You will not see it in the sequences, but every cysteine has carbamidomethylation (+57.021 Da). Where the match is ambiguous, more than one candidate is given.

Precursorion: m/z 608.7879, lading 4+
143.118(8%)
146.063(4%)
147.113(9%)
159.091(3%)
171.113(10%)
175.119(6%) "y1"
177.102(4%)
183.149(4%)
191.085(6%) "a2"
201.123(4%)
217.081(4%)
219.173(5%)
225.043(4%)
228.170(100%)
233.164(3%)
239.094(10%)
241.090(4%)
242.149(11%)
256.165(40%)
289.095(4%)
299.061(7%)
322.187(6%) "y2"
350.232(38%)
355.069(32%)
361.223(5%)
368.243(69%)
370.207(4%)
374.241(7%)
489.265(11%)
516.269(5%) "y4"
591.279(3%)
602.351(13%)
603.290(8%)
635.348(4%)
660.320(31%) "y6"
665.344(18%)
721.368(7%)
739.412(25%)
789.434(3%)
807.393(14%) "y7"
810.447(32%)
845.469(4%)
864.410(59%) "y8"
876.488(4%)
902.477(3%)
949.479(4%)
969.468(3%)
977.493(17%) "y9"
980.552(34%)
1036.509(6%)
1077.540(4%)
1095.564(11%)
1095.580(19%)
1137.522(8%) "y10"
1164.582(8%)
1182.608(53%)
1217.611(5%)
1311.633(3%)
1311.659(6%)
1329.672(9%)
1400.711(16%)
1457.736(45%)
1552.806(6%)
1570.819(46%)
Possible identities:
* MSESGFK(+14.02)LLCQCLGFGSGHFR (30%)
* MSE(+14.02)SGFKLLCQCLGFGSGHFR (5%)
The fragments leave the site open.

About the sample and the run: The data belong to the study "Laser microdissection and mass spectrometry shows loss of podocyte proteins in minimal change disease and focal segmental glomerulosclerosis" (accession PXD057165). The sample was taken from Homo sapiens. Conditions of this sample: material: kidney glomeruli (laser-microdissected, FFPE biopsy); clinical group: membranous nephropathy. Peptides were generated by digestion with trypsin. Mass spectrometer: Q Exactive.